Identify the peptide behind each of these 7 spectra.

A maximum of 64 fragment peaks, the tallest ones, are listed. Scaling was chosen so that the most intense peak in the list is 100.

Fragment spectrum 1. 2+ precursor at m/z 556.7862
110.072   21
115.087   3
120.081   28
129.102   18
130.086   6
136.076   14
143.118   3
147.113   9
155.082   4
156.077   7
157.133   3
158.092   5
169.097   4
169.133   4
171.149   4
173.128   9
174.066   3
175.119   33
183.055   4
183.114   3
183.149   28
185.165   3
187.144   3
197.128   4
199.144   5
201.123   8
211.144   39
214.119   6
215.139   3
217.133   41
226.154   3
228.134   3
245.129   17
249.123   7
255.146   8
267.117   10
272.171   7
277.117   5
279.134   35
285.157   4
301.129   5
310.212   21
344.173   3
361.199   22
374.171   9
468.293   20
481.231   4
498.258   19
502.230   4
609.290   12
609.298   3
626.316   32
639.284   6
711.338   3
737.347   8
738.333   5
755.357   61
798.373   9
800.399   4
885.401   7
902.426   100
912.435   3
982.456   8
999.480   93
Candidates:
#1 LPFEQHWR 99%
Formula: C53H73N15O12
Peaks accounted for: y6 at 902.426; y7 at 999.480; y5 at 755.357; internal PF-CO at 217.133; b2 at 211.144; y1 at 175.119; y4 at 626.316; a2 at 183.149; immonium F at 120.081; y2 at 361.199; immonium H at 110.072; y3 at 498.258; internal PF at 245.129; y4-NH3 at 609.290; internal PFE at 374.171; y7-NH3 at 982.456; y5-H2O at 737.347; y6-NH3 at 885.401; internal FE-CO at 249.123; internal PFEQH at 639.284; internal FE at 277.117; y1-NH3 at 158.092; y5-NH3 at 738.333; y3-NH3 at 481.231; internal PFEQ at 502.230; y2-NH3 at 344.173

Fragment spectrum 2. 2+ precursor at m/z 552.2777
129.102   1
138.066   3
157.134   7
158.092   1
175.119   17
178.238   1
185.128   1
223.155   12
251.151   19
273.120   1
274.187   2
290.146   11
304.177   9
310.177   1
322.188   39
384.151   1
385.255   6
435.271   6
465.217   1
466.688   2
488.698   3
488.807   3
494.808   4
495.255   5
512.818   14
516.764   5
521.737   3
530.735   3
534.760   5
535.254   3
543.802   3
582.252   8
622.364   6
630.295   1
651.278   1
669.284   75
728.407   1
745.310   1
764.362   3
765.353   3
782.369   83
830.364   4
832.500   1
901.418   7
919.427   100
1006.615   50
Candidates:
#1 ALHLSYEDR 99%
Formula: C48H74N14O16
Peaks accounted for: y7 at 919.427; y6 at 782.369; y5 at 669.284; b3 at 322.188; internal LH at 251.151; y1 at 175.119; internal LH-CO at 223.155; y2 at 290.146; b3-H2O at 304.177; y4 at 582.252; a2 at 157.134; y7-H2O at 901.418; b4 at 435.271; y8^2 at 516.764; y6-H2O at 764.362; b2 at 185.128; y2-NH3 at 273.120; y1-NH3 at 158.092; y5-H2O at 651.278

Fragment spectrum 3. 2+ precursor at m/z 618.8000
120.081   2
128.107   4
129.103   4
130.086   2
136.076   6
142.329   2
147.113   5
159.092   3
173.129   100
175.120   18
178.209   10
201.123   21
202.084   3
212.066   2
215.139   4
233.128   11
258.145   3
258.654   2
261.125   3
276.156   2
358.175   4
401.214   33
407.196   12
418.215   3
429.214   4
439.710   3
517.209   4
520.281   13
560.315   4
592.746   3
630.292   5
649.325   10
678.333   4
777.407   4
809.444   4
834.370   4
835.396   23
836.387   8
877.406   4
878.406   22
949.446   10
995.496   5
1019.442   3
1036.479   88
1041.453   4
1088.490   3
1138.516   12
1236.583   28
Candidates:
#1 SISNWELMEK 99%
Formula: C54H85N13O18S
Peaks accounted for: a2 at 173.129; y8 at 1036.479; y6 at 835.396; b2 at 201.123; y4 at 520.281; y3 at 407.196; y5 at 649.325; y7 at 949.446; y1 at 147.113; internal WEL at 429.214; y1-H2O at 129.103; y8-NH3 at 1019.442; internal SN at 202.084; immonium W at 159.092; y2-H2O at 258.145; y1-NH3 at 130.086; y2 at 276.156

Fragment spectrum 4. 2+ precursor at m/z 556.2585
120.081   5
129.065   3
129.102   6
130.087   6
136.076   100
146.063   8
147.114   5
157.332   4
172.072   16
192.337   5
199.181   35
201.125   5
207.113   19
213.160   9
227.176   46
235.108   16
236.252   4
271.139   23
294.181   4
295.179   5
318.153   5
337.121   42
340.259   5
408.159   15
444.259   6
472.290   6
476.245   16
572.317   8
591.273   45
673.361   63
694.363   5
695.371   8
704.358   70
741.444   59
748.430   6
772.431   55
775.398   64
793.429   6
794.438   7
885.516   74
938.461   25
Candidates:
#1 (+42.01)-MYAIDNSQK 99%
Formula: C47H74N12O17S
Peaks accounted for: immonium Y at 136.076; y6 at 704.358; y7 at 775.398; y5 at 591.273; b2 at 337.121; y8 at 938.461; internal YA-CO at 207.113; internal YA at 235.108; y4 at 476.245; b3 at 408.159; a1 at 146.063; y1-NH3 at 130.087; y1-H2O at 129.102; y1 at 147.114

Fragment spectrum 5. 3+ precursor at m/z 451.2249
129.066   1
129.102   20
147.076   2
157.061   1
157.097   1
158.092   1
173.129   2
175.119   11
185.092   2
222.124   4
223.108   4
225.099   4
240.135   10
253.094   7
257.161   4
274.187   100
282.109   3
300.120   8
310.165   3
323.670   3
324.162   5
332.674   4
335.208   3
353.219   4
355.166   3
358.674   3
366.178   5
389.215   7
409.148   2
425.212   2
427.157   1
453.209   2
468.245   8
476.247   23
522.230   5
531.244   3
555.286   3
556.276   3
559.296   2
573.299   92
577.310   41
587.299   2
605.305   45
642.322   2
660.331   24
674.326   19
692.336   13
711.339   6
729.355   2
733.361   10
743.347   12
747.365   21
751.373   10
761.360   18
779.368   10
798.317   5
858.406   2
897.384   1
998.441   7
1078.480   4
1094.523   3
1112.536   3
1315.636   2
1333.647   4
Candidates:
#1 (-17.03)-QKLDHSSPSDVR 99%
Formula: C56H90N18O21
Peaks accounted for: y2 at 274.187; y5 at 573.299; b5 at 605.305; a5 at 577.310; y6 at 660.331; y4 at 476.247; y7 at 747.365; b6-H2O at 674.326; b7-H2O at 761.360; b6 at 692.336; y1 at 175.119; b2 at 240.135; b7 at 779.368; a7 at 751.373; b4 at 468.245; internal PSD at 300.120; y3 at 389.215; internal DH at 253.094; internal LDH at 366.178; b2-NH3 at 223.108; b10 at 1078.480; b3 at 353.219; b2-H2O at 222.124; y2-NH3 at 257.161; internal HS at 225.099; y10 at 1112.536; y5-H2O at 555.286; b3-H2O at 335.208; y10-H2O at 1094.523; internal PSD-H2O at 282.109; y5-NH3 at 556.276; b5-H2O at 587.299; y7-H2O at 729.355; internal LDHS at 453.209; y6-H2O at 642.322; internal SP at 185.092; b8-H2O at 858.406; internal SP-CO at 157.097; y1-NH3 at 158.092; internal DHSS at 427.157

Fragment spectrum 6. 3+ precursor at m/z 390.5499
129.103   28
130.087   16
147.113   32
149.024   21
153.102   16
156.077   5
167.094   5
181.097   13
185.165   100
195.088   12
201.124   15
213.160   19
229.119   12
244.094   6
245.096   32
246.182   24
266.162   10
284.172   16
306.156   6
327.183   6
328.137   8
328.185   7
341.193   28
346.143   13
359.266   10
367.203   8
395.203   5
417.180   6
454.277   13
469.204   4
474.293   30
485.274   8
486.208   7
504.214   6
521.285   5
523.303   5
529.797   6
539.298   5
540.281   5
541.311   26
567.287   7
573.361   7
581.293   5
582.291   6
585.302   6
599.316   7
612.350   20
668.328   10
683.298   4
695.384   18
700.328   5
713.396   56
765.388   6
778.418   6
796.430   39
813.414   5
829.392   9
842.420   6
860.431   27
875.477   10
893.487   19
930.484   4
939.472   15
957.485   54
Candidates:
#1 LVPM(+15.99)TASLGHK 99%
Formula: C51H88N14O15S
Peaks accounted for: a2 at 185.165; y7 at 713.396; y9 at 957.485; y8-CH4SO at 796.430; y1 at 147.113; internal PM(+15.99) at 245.096; y1-H2O at 129.103; y3 at 341.193; y8 at 860.431; y5 at 541.311; y6 at 612.350; b2 at 213.160; y9-CH4SO at 893.487; y7-H2O at 695.384; y1-NH3 at 130.087; y2 at 284.172; internal SL at 201.124; y9-H2O at 939.472; internal PM(+15.99)T at 346.143; y4 at 454.277; internal GH at 195.088; y2-H2O at 266.162; y8-H2O at 842.420; internal PM(+15.99)TAS at 504.214; internal PM(+15.99)TA at 417.180; b5-H2O at 540.281; internal GH-CO at 167.094; y5-H2O at 523.303; internal SLGH at 395.203

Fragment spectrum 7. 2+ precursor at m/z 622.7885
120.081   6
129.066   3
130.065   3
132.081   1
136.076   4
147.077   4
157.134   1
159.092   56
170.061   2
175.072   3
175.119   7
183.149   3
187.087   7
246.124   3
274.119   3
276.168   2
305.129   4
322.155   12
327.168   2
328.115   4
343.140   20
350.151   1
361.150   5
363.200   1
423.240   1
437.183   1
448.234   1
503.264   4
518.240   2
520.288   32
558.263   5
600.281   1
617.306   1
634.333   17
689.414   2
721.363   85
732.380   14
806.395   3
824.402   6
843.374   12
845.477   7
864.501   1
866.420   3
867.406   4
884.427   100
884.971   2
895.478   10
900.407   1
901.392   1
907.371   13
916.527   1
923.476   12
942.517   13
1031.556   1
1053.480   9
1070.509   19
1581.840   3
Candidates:
#1 SSWYSNPFTR 99%
Formula: C57H77N15O17
Peaks accounted for: y7 at 884.427; y6 at 721.363; immonium W at 159.092; y4 at 520.288; b3-H2O at 343.140; y8 at 1070.509; y5 at 634.333; internal WY-CO at 322.155; y8-NH3 at 1053.480; y1 at 175.119; immonium F at 120.081; b3 at 361.150; a2 at 147.077; y7-NH3 at 867.406; immonium Y at 136.076; y4-NH3 at 503.264; internal SW at 274.119; b2 at 175.072; y7-H2O at 866.420; internal SW-CO at 246.124; y2 at 276.168; internal WY at 350.151; y3 at 423.240; y5-NH3 at 617.306; internal SWY at 437.183

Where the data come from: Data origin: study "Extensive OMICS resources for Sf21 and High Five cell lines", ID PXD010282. The study covers Spodoptera frugiperda and Trichoplusia ni. Enzyme used for proteolysis: trypsin. Fragments with a clear isotope pattern were recalculated as singly charged ions.